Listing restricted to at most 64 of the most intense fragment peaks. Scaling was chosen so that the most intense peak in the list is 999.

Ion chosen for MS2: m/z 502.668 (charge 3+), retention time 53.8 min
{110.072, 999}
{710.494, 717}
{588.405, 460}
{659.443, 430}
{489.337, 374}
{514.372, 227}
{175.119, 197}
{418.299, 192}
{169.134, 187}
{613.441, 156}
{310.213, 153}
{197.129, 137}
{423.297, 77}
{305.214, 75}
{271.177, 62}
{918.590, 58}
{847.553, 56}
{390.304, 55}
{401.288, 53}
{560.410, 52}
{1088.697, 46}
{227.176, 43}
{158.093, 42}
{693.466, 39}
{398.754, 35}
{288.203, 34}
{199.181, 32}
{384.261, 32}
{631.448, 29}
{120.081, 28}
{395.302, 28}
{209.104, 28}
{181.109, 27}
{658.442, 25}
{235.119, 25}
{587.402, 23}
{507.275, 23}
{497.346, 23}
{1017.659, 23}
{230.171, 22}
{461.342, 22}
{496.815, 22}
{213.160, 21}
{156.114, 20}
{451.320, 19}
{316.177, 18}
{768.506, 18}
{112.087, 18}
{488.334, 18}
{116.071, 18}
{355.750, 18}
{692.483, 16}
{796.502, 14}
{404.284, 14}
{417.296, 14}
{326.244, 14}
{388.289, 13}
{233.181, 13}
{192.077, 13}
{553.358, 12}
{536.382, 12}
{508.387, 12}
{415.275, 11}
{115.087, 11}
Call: (+304.21)-LAVAHPVLLLR (confidence 0.99)
PTMs: a TMTpro tag on the N-terminus | Chemical formula: C65[13C]7H125N17[15N]2O15 | Calculated monoisotopic mass: 1504.9778 Da | Share of listed intensity explained: 94% | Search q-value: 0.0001 | Protein match: Integrator complex subunit 1 (Ints1, Q6P4S8) | Taxon: Mus musculus | Neutral mass: 1504.982 Da | Order not shown by the fragments: none
Fragment assignments:
175.12  y1
288.20  y2
401.29  y3
514.37  y4
613.44  y5
710.49  y6
355.75  y6++
847.55  y7
918.59  y8
1017.66  y9
1088.70  y10
418.30  b1
489.34  b2
588.41  b3
659.44  b4
796.50  b5
398.75  b5++
496.82  b7++
553.36  b8++
158.09  y1-NH3
271.18  y2-NH3
384.26  y3-NH3
497.35  y4-NH3
693.47  y6-NH3
390.30  a1
461.34  a2
560.41  a3
631.45  a4
768.51  a5
169.13  internal-PV-CO
181.11  internal-AH-CO
197.13  internal-PV
199.18  internal-LL-CO
209.10  internal-AH
213.16  internal-VL
227.18  internal-LL
235.12  internal-HP
310.21  internal-PVL
326.24  internal-VLL
423.30  internal-PVLL
536.38  internal-PVLLL
110.07  H immonium
112.09  R-NH3 immonium
305.21  intact tag

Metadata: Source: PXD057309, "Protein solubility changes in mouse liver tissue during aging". The biological material was derived from Mus musculus. Sample conditions: run type: fraction series; material: liver; fraction: 15. enzyme=trypsin. Instrument: Orbitrap Exploris 480 (fragmentation by HCD).